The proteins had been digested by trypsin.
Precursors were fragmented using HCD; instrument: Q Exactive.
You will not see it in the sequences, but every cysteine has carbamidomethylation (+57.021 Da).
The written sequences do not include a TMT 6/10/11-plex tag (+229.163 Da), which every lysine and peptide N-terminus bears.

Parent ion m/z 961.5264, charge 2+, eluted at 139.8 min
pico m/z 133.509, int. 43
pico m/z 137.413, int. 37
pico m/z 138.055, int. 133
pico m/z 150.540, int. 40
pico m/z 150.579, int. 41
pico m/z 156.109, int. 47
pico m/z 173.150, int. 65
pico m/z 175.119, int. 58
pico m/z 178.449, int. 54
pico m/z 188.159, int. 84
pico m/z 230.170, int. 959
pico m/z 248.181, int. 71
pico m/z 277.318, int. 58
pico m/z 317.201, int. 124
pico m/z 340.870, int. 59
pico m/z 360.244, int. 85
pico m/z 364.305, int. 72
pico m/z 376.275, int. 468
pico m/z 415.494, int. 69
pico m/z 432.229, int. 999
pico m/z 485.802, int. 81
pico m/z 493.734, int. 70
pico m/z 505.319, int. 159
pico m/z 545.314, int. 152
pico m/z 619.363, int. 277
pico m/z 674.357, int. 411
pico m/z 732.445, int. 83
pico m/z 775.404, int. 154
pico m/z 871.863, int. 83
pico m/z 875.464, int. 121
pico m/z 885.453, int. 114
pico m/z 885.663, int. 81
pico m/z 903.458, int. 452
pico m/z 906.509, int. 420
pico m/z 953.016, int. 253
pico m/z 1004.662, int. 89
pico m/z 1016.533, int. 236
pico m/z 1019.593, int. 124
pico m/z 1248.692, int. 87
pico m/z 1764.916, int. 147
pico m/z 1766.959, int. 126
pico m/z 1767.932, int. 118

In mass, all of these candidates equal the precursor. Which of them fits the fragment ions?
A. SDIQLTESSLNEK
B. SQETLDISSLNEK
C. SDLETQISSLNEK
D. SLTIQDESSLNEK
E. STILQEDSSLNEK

SDLETQISSLNEK, labeled C. Count the b and y ions that match: 9 for A, 9 for B, 14 for C, 7 for D and 7 for E.

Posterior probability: 99%
Interpreted peaks: b2+ 432.229, intact tag 230.170, y1+ 376.275, b6+ 903.458, y6+ 906.509, b4+ 674.357, y3+ 619.363, precursor-NH3++ 953.016, b7+ 1016.533, y2+ 505.319, b5+ 775.404, b3+ 545.314, y7+ 1019.593, b1+ 317.201, a6+ 875.464, b6-H2O+ 885.453, y9+ 1248.692, y4+ 732.445